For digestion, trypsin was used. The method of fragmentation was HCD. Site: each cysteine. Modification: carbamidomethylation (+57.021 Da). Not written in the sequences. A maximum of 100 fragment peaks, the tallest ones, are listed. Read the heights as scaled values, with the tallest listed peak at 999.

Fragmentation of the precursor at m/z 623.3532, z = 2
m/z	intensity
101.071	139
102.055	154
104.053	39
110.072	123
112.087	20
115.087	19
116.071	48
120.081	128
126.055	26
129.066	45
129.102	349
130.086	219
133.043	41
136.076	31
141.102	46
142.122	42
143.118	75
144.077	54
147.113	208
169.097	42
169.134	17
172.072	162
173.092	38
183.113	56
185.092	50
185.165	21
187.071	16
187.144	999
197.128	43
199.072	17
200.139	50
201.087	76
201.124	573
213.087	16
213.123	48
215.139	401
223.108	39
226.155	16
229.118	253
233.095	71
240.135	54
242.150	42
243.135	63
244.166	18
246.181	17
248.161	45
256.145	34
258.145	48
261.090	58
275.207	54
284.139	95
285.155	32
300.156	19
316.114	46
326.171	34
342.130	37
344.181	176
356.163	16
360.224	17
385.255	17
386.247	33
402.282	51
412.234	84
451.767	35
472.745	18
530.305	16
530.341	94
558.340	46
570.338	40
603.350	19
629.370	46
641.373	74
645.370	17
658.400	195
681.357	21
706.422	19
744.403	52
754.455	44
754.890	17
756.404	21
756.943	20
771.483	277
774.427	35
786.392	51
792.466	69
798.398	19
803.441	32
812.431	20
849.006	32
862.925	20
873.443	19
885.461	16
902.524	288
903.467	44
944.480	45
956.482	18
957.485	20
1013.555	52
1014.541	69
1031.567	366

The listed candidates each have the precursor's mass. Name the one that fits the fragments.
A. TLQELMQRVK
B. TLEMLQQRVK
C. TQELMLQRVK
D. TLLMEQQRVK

The answer is B, TLEMLQQRVK. Matched b and y ions by option: 6 for A, 12 for B, 4 for C and 7 for D.

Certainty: 99%
Peaks accounted for: y1 147.113; y2 246.181; y3 402.282; y4 530.341; y5 658.400; y6 771.483; y6++ 386.247; y7 902.524; y7++ 451.767; y8 1031.567; b2 215.139; b3 344.181; y1-H2O 129.102; y1-NH3 130.086; y3-NH3 385.255; y5-NH3 641.373; y6-NH3 754.455; y8-H2O 1013.555; y8-NH3 1014.541; b2-H2O 197.128; b3-H2O 326.171; a2 187.144; internal EM-CO 233.095; internal LQ 242.150; internal LE 243.135; internal EM 261.090; Q immonium 101.071; E immonium 102.055; M immonium 104.053; R-NH3 immonium 112.087